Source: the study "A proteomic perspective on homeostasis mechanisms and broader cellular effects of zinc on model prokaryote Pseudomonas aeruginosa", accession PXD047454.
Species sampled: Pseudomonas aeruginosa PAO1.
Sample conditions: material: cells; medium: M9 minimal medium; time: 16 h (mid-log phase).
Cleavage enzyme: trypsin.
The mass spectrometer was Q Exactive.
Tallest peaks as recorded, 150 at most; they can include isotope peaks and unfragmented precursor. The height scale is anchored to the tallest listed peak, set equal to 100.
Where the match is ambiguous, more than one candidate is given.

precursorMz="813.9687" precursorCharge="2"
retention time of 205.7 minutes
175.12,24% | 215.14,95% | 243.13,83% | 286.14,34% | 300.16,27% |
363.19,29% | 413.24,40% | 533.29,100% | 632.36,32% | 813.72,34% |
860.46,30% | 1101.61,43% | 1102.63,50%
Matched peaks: y3 363.19, y5 533.29, y6 632.36, y8 860.46, y10 1101.61, b2 243.13, b4 413.24, a2 215.14
Peptide matches: {"ELLGLLQDIVGLTDK": "99%"}
Molecular formula: C73H127N17O24
Theoretical neutral mass: 1625.9240 Da
Matched intensity: 73%
Backbone bonds with an ion: 7 of 14
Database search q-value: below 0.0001
Measured neutral mass: 1625.923 Da